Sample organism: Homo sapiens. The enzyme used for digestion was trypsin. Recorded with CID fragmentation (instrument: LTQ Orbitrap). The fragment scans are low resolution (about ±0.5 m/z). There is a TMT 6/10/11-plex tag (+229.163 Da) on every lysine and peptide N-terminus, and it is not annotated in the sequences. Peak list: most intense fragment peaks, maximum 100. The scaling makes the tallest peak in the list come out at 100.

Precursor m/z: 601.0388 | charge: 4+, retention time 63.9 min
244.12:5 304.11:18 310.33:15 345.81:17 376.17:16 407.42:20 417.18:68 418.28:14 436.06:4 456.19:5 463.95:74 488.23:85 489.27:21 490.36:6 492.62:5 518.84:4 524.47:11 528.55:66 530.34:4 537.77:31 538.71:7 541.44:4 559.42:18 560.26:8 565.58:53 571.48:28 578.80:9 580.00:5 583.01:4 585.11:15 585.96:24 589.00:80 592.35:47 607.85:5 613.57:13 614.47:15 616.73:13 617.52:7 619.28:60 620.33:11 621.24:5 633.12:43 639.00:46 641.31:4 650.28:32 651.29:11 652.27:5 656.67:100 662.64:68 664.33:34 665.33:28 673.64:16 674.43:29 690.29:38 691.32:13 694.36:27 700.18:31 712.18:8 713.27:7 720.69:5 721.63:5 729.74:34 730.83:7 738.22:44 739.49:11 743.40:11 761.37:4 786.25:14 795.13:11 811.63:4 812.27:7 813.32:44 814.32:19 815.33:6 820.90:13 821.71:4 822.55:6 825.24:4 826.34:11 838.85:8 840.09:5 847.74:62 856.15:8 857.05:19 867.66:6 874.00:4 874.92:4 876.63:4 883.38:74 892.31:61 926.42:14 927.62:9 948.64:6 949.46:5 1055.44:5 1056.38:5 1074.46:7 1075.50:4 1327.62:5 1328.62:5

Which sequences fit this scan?
ASMMYLENGTPDTAAMALER (confidence 99%)

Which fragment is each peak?
y2 304.11, y5^2 310.33, y6^2 345.81, y3 417.18, y3 M+1 418.28, y4 488.23, y4 M+1 489.27, y10^2 537.77, y12^2 616.73, y5 619.28, y5 M+1 620.33, b4 650.28, b4 M+1 651.29, b10^2 664.33, y13^2 673.64, y6 690.29, y6 M+1 691.32, y14^2 738.22, y7-H2O 743.40, y7 761.37, y15^2 795.13, b5 813.32, b5 M+1 814.32, b13^2 820.90, b15^2 892.31, b6 926.42, b6 M+1 927.62, b7 1055.44, y10 1074.46, y10 M+1 1075.50, b10 1327.62

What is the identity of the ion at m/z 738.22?
Identity of m/z 738.22: y14^2 - the last 14 residues (ENGTPDTAAMALER), charge 2+.